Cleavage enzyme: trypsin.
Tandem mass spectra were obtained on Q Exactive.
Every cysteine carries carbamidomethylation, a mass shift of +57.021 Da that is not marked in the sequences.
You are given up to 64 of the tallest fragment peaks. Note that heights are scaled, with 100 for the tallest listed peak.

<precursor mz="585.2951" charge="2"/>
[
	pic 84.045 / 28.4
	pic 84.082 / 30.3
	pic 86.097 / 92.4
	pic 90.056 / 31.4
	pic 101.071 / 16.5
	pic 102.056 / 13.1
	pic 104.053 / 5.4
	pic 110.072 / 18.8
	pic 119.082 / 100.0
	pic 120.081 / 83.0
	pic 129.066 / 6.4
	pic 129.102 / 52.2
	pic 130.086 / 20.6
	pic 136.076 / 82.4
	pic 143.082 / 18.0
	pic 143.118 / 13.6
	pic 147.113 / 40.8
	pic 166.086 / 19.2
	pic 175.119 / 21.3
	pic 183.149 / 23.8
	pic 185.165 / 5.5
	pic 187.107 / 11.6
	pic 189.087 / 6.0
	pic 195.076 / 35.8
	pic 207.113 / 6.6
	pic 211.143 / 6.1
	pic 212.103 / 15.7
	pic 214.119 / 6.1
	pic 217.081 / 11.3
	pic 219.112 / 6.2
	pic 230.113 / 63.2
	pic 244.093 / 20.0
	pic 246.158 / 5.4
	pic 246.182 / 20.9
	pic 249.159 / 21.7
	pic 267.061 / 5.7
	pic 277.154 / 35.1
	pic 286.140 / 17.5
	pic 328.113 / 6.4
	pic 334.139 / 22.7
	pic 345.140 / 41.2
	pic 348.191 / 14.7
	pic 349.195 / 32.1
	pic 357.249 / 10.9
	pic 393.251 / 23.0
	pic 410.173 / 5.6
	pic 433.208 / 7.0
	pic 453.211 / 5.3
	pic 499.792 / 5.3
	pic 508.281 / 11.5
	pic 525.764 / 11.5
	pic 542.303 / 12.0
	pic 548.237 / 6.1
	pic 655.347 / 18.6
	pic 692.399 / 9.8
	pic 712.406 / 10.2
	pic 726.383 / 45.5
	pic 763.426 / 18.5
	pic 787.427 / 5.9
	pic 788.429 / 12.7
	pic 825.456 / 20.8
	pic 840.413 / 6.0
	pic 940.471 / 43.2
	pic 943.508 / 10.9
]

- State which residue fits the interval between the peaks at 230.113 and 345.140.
  Observed 115.027, residue mass 115.027, matched to aspartate (D).

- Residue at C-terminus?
  It is lysine (K).

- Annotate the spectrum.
  Q-17 immonium at 84.045, K-17 immonium at 84.082, Q immonium at 101.071, F immonium at 120.081, y_1-18 at 129.102, y_1-17 at 130.086, y_1 at 147.113, b_2-18 at 212.103, b_2 at 230.113, y_2 at 246.182, internal DVA at 286.140, b_3-17 at 328.113, internal AFD at 334.139, b_3 at 345.140, y_3 at 393.251, internal FDF at 410.173, internal DVAF at 433.208, y_4 at 508.281, y_9-18^2+ at 525.764, y_5 at 655.347, y_6 at 726.383, y_7 at 825.456, y_8 at 940.471

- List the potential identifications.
  TQDVAFDFVK
Conf.: secure

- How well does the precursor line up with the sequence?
  By calculation the m/z is 585.2955, which means an error of -0.7 ppm.

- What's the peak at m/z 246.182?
  It is y_2 at m/z 246.182: the last 2 residues (VK), charge 1+.